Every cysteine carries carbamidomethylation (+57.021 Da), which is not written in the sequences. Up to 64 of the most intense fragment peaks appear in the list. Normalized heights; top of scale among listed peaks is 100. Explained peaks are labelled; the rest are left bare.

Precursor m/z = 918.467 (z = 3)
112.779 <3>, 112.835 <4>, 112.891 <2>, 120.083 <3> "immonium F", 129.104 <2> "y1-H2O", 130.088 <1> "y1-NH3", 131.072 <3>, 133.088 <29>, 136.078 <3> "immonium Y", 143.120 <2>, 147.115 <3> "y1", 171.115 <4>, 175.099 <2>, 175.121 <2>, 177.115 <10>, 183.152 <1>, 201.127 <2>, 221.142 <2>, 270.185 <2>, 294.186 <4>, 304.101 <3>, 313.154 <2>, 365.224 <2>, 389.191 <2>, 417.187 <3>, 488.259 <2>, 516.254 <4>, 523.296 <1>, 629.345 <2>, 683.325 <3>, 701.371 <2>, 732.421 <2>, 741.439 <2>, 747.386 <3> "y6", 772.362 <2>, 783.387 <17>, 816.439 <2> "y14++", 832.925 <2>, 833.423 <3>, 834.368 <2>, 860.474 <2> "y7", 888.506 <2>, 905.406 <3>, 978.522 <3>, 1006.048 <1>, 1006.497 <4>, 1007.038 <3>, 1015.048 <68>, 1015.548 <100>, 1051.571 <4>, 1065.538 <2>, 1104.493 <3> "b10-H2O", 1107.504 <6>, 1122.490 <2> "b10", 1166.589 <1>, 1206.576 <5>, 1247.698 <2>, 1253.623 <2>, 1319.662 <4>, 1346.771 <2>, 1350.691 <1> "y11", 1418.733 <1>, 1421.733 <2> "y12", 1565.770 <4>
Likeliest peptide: NTFSHGVDYTPIADFDLLHTAYQK
Reliability: highly likely
Close rivals: n/a
PTMs: none | Calculated monoisotopic mass: 2752.3133 Da | Bond coverage: 6 of 23 | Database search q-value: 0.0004 | Organism: Brochothrix thermosphacta | Observed mass: 2752.379 Da

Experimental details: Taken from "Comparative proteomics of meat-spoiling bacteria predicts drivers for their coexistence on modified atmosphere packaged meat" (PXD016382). The sample: material: bacterial cells; medium: meat simulation medium; time: exponential growth phase. Enzymatic digestion was performed using trypsin. MS2 spectra: HCD, acquired on Q Exactive HF-X.